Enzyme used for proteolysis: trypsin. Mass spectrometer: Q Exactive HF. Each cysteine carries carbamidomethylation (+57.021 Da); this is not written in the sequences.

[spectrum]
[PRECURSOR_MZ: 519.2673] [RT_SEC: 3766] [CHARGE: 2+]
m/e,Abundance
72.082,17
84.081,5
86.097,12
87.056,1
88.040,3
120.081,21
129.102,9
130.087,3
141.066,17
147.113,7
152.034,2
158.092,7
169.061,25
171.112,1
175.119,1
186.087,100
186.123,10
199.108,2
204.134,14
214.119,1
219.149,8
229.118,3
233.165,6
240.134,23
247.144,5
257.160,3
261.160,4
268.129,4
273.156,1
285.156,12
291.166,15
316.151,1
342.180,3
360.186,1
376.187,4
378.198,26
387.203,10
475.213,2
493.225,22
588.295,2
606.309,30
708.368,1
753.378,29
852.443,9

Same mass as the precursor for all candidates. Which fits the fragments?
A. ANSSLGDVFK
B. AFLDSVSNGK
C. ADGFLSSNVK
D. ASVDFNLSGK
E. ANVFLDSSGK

Answer E: ANVFLDSSGK. Match counts for b and y ions: 3 for A, 2 for B, 1 for C, 3 for D and 10 for E.

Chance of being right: 0.99
Annotated peaks: 72.08 is V immonium, 84.08 is K-NH3 immonium, 86.10 is L/I immonium, 87.06 is N immonium, 88.04 is D immonium, 120.08 is F immonium, 129.10 is y1-H2O, 130.09 is y1-NH3, 147.11 is y1, 158.09 is a2, 169.06 is b2-NH3, 186.09 is b2, 186.12 is y2-H2O, 204.13 is y2, 214.12 is internal NV, 219.15 is internal VF-CO, 229.12 is internal LD, 233.17 is internal FL-CO, 247.14 is internal VF, 257.16 is a3, 261.16 is internal FL, 268.13 is b3-NH3, 273.16 is y3-H2O, 285.16 is b3, 291.17 is y3, 316.15 is internal LDS, 360.19 is y4-H2O, 376.19 is internal FLD, 378.20 is y4, 475.21 is y5-H2O, 493.23 is y5, 588.30 is y6-H2O, 606.31 is y6, 753.38 is y7, 852.44 is y8